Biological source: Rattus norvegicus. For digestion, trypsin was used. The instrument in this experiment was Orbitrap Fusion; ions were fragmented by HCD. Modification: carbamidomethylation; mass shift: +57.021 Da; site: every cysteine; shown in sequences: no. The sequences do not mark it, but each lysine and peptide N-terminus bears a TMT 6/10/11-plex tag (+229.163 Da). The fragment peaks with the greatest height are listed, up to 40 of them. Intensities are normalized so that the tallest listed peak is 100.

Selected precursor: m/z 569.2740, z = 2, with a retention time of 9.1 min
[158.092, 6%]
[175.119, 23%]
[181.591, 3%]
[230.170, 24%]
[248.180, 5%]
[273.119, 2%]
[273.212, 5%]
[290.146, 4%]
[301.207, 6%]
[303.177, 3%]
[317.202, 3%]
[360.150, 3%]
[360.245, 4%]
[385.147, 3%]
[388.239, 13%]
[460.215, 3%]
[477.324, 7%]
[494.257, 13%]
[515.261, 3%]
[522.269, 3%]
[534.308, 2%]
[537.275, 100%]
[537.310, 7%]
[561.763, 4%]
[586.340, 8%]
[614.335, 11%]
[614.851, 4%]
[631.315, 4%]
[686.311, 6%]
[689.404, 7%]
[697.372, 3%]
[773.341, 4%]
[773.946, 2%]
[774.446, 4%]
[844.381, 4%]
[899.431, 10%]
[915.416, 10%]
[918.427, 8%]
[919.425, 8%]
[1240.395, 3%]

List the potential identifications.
{"ASPEM[Oxidation]SDR": "very high, 99%"}

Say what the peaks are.
158.092: y1-NH3
175.119: y1
230.170: cleaved tag
273.119: y2-NH3
273.212: a1
290.146: y2
301.207: b1
360.150: y3-NH3
360.245: a2
388.239: b2
460.215: y4-CH4SO
537.275: p-CH4SO^2
586.340: a4
614.335: b4
686.311: y6-CH4SO
697.372: b5-CH4SO
773.341: y7-CH4SO
899.431: b7-CH4SO

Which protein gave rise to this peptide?
ELKS/Rab6-interacting/CAST family member 1 (Erc1, Q811U3), residues 701 to 708.